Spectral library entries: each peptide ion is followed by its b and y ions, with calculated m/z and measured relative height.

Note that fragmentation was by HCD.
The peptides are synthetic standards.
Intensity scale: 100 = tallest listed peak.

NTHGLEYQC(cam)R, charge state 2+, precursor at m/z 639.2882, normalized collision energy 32
175.12 = 4 = y1,
216.10 = 3 = b2,
335.15 = 11 = y2,
353.16 = 9 = b3,
410.18 = 7 = b4,
463.21 = 5 = y3,
523.26 = 4 = b5,
531.74 = 96 = y8(2+),
582.27 = 9 = y9(2+),
626.27 = 16 = y4,
652.30 = 3 = b6,
755.31 = 23 = y5,
868.40 = 20 = y6,
925.42 = 100 = y7,
943.43 = 1 = b8,
1062.48 = 19 = y8

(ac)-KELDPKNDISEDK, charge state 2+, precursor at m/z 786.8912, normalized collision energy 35
147.11 = 38 = y1,
171.11 = 43 = b1,
262.14 = 49 = y2,
300.16 = 63 = b2,
391.18 = 8 = y3,
413.24 = 21 = b3,
474.74 = 3 = y8(2+),
478.21 = 43 = y4,
491.75 = 2 = b8(2+),
523.26 = 29 = y9(2+),
528.27 = 45 = b4,
580.78 = 2 = y10(2+),
591.30 = 27 = y5,
625.32 = 4 = b5,
637.32 = 4 = y11(2+),
656.33 = 4 = b11(2+),
701.84 = 4 = y12(2+),
706.33 = 12 = y6,
753.41 = 2 = b6,
820.37 = 25 = y7,
948.46 = 11 = y8,
982.48 = 7 = b8,
1045.52 = 100 = y9,
1095.57 = 5 = b9,
1160.54 = 10 = y10,
1273.63 = 5 = y11,
1426.67 = 2 = b12

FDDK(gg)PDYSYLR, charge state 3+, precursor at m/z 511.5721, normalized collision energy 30
175.12 = 14 = y1,
226.14 = 2 = y3(2+),
263.10 = 19 = b2,
269.65 = 3 = y4(2+),
288.20 = 21 = y2,
310.64 = 3 = b4(2+),
351.18 = 3 = y5(2+),
378.13 = 10 = b3,
416.68 = 4 = b6(2+),
451.27 = 50 = y3,
457.22 = 21 = y7(2+),
498.21 = 2 = b7(2+),
538.30 = 100 = y4,
578.29 = 14 = y8(2+),
620.27 = 24 = b4,
635.81 = 2 = y9(2+),
693.32 = 3 = y10(2+),
701.36 = 52 = y5,
717.32 = 1 = b5,
816.39 = 30 = y6,
832.35 = 10 = b6,
913.44 = 79 = y7,
995.41 = 3 = b7

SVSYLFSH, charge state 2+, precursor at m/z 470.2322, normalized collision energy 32
156.08 = 97 = y1,
187.11 = 66 = b2,
243.11 = 100 = y2,
274.14 = 9 = b3,
390.18 = 53 = y3,
503.26 = 44 = y4,
666.32 = 14 = y5,
753.36 = 81 = y6

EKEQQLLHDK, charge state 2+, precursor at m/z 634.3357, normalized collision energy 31
147.11 = 29 = y1,
258.14 = 12 = b2,
262.14 = 59 = y2,
387.19 = 27 = b3,
399.20 = 83 = y3,
512.28 = 41 = y4,
561.28 = 20 = b9(2+),
569.81 = 37 = y9(2+),
753.43 = 22 = y6,
881.48 = 39 = y7,
1006.53 = 10 = b8,
1010.53 = 100 = y8,
1121.56 = 7 = b9

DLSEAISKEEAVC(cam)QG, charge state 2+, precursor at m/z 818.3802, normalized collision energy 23
204.10 = 28 = y2,
229.12 = 7 = b2,
316.15 = 4 = b3,
364.13 = 100 = y3,
445.19 = 4 = b4,
463.20 = 13 = y4,
516.23 = 28 = b5,
534.23 = 8 = y5,
551.77 = 2 = b10(2+),
587.29 = 10 = b11(2+),
629.31 = 18 = b6,
636.82 = 8 = b12(2+),
663.28 = 2 = y6,
704.32 = 2 = y13(2+),
716.35 = 8 = b7,
716.83 = 7 = b13(2+),
780.86 = 6 = b14(2+),
792.32 = 3 = y7,
844.44 = 3 = b8,
920.41 = 6 = y8,
973.48 = 7 = b9,
1007.45 = 25 = y9,
1102.53 = 17 = b10,
1120.53 = 11 = y10,
1173.56 = 20 = b11,
1191.57 = 7 = y11,
1272.63 = 51 = b12,
1320.61 = 2 = y12,
1432.66 = 10 = b13

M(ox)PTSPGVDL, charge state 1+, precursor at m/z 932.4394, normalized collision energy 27
245.10 = 11 = b2,
247.13 = 1 = y2,
346.14 = 4 = b3,
346.20 = 1 = y3,
403.22 = 1 = y4,
433.18 = 16 = b4,
500.27 = 100 = y5,
587.30 = 22 = y6,
686.32 = 11 = b7,
688.35 = 2 = y7,
785.40 = 4 = y8,
801.34 = 6 = b8

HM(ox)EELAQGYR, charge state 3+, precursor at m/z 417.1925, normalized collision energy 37
175.12 = 98 = y1,
285.10 = 53 = b2,
338.18 = 17 = y2,
395.20 = 84 = y3,
414.14 = 39 = b3,
523.26 = 68 = y4,
543.19 = 100 = b4,
594.30 = 46 = y5,
656.27 = 25 = b5

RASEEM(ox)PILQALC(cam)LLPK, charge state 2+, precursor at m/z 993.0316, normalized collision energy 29
147.11 = 8 = y1,
244.17 = 100 = y2,
357.25 = 15 = y3,
444.22 = 4 = b4,
465.72 = 5 = b8(2+),
470.33 = 3 = y4,
522.26 = 7 = b9(2+),
573.26 = 5 = b5,
586.29 = 17 = b10(2+),
621.81 = 51 = b11(2+),
630.36 = 6 = y5,
678.35 = 18 = b12(2+),
720.30 = 11 = b6,
743.45 = 3 = y6,
758.37 = 21 = b13(2+),
814.49 = 2 = y7,
814.91 = 11 = b14(2+),
871.45 = 4 = b15(2+),
930.43 = 10 = b8,
942.54 = 2 = y8,
1043.52 = 12 = b9,
1171.58 = 9 = b10,
1242.61 = 8 = b11,
1265.77 = 2 = y11,
1355.70 = 11 = b12,
1515.73 = 3 = b13,
1628.81 = 9 = b14,
1741.90 = 31 = b15

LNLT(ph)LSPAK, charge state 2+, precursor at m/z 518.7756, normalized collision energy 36
147.11 = 27 = y1,
218.15 = 12 = y2,
228.13 = 60 = b2,
315.20 = 100 = y3,
341.22 = 5 = b3,
402.23 = 55 = y4,
515.32 = 28 = y5,
696.33 = 4 = y6,
819.40 = 6 = b7,
923.46 = 6 = y8

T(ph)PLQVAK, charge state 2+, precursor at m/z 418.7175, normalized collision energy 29
147.11 = 28 = y1,
218.15 = 14 = y2,
317.22 = 14 = y3,
328.21 = 77 = y6(2+),
445.28 = 31 = y4,
558.36 = 43 = y5,
655.41 = 100 = y6

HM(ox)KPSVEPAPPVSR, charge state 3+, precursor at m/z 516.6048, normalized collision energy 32
175.12 = 3 = y1,
229.64 = 5 = y4(2+),
262.15 = 2 = y2,
278.17 = 97 = y5(2+),
285.10 = 9 = b2,
313.68 = 1 = y6(2+),
348.68 = 4 = b6(2+),
361.22 = 2 = y3,
362.21 = 17 = y7(2+),
413.20 = 21 = b3,
458.27 = 32 = y4,
461.73 = 11 = b8(2+),
497.24 = 13 = b9(2+),
510.25 = 1 = b4,
545.77 = 2 = b10(2+),
555.32 = 100 = y5,
597.28 = 1 = b5,
626.36 = 17 = y6,
632.36 = 5 = y12(2+),
696.35 = 4 = b6,
723.41 = 97 = y7,
825.39 = 13 = b7,
852.46 = 7 = y8,
993.48 = 5 = b9,
1135.61 = 1 = y11